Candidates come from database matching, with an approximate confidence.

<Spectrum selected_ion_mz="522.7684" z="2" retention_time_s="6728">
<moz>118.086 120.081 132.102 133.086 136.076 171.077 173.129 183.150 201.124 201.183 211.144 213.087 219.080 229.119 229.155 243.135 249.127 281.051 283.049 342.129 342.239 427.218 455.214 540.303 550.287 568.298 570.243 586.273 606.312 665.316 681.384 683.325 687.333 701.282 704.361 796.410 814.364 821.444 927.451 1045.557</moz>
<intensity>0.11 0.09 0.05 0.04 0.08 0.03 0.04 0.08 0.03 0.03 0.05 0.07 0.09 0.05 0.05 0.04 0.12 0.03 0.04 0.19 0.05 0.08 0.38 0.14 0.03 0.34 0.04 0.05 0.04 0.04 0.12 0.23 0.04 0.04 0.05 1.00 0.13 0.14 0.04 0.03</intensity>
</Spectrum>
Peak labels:
y1	118.086
a2	183.150
int ID-CO	201.124
b2	211.144
int PD	213.087
int ID	229.119
int EI	243.135
y2	249.127
int PDE	342.129
a4	427.218
b4	455.214
a5	540.303
b5-H2O	550.287
b5	568.298
b6	681.384
int PDEIID	683.325
b7	796.410
b8	927.451
Peptide call: IPDEIIDMV - 0.99
Monoisotopic mass: 1043.5209 Da; Share of listed intensity explained: 72%; Cleavages seen: 6 of 8; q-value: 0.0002; Taxon: Homo sapiens; Precursor neutral mass: 1043.522 Da; Order taken from the database: I1-P2, D3-E4

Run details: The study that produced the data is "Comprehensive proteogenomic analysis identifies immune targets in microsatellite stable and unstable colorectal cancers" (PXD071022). The sample is from Homo sapiens. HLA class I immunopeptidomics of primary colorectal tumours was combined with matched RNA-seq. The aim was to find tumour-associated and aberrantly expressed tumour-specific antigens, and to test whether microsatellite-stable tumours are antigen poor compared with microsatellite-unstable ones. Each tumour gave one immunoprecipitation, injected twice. Conditions of this sample: material: primary tumor tissue (rectum); clinical group: rectum adenocarcinoma; extract: HLA class I peptides (W6/32 immunoprecipitation). Data were acquired on peptides that had not been treated with a protease. Instrument: Orbitrap Ascend.